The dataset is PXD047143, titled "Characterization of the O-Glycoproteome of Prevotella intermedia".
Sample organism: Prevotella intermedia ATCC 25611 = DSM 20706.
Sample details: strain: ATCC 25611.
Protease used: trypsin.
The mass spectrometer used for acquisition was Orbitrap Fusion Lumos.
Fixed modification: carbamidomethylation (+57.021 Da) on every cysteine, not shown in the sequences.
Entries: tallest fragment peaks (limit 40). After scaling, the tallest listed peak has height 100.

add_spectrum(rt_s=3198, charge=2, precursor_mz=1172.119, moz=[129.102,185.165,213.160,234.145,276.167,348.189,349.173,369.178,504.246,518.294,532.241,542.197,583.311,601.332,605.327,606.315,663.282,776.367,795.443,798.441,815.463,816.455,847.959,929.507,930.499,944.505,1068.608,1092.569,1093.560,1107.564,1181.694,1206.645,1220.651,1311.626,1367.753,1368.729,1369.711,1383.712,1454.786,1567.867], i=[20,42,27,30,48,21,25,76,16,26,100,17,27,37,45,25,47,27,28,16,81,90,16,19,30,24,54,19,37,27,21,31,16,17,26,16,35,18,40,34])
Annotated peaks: 276.167: y2; 601.332: y5; 1068.608: y9; 1181.694: y10; 1367.753: y12; 1454.786: y13; 1567.867: y14; 369.178: b3; 532.241: b4; 663.282: b5; 776.367: b6; 504.246: a4
Proposed sequence: (+26.02)-VDQYMILSGEIPEKLPLDTR, probable
Calculated monoisotopic mass: 2342.2192 Da
Intensity explained: 39%
Cleavages seen: 10 of 19
Measured neutral mass: 2342.223 Da
Order taken from the database: V1-Q3, G9-E10, P12-L15, P16-D18, T19-R20